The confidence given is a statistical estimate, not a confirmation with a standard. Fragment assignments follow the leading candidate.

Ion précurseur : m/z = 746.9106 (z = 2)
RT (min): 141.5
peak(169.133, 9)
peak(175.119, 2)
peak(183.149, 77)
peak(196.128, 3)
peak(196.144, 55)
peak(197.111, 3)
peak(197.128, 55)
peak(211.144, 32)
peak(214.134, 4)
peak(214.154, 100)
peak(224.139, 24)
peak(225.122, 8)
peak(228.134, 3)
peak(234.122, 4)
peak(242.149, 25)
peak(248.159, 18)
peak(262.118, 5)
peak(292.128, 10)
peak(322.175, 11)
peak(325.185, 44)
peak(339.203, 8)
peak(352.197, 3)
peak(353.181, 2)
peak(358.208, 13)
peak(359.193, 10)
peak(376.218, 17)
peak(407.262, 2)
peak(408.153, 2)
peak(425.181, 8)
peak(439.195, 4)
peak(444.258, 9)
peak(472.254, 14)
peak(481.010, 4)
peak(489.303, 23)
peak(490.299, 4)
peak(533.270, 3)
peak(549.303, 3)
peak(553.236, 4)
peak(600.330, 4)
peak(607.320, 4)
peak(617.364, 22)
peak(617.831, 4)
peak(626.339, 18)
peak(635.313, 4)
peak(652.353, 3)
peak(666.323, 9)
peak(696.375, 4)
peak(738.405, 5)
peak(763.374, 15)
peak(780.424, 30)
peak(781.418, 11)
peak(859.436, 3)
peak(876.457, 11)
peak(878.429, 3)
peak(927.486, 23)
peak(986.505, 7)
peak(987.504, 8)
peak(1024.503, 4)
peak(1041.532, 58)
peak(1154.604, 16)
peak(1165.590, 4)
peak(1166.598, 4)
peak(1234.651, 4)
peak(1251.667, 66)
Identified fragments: 183.15 -> internal-LP-CO, 211.14 -> internal-LP, 214.15 -> a2, 224.14 -> b2-H2O, 225.12 -> b2-NH3, 228.13 -> internal-IN, 234.12 -> internal-NF-CO, 242.15 -> b2, 248.16 -> y2, 262.12 -> internal-NF, 292.13 -> internal-YQ, 322.18 -> b3-NH3, 325.19 -> internal-PIN, 339.20 -> b3, 358.21 -> y3-H2O, 359.19 -> y3-NH3, 376.22 -> y3, 425.18 -> internal-NFY, 439.20 -> internal-FYQ, 472.25 -> internal-PINF, 489.30 -> y4, 533.27 -> internal-YQIQ, 549.30 -> b5-NH3, 553.24 -> internal-NFYQ, 600.33 -> y5-NH3, 617.36 -> y5, 617.83 -> y10-NH3 2+, 626.34 -> y10 2+, 635.31 -> internal-PINFY, 696.38 -> b6-NH3, 738.41 -> precursor-NH3 2+, 763.37 -> internal-PINFYQ, 780.42 -> y6, 859.44 -> b7-NH3, 876.46 -> b7, 927.49 -> y7, 986.51 -> b8-H2O, 987.50 -> b8-H2O iso1, 1024.50 -> y8-NH3, 1041.53 -> y8, 1154.60 -> y9, 1234.65 -> y10-NH3, 1251.67 -> y10
Match: QLPINFYQIQTK
Assignment confidence: high
Modifications: none; Theoretical neutral mass: 1491.8086 Da; Precursor mass error: -1.3 ppm; Share of listed intensity explained: 80%; Cleavages seen: 9 of 11; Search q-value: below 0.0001; Precursor neutral mass: 1491.807 Da; Residues the ladder does not order: Q1-L2, T11-K12

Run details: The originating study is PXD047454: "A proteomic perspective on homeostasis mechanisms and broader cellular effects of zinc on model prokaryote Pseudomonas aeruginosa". The sample was prepared from Pseudomonas aeruginosa PAO1. Recorded for this sample: material: cells; medium: M9 minimal medium; time: 16 h (mid-log phase). Digest: trypsin. Data acquired on Q Exactive.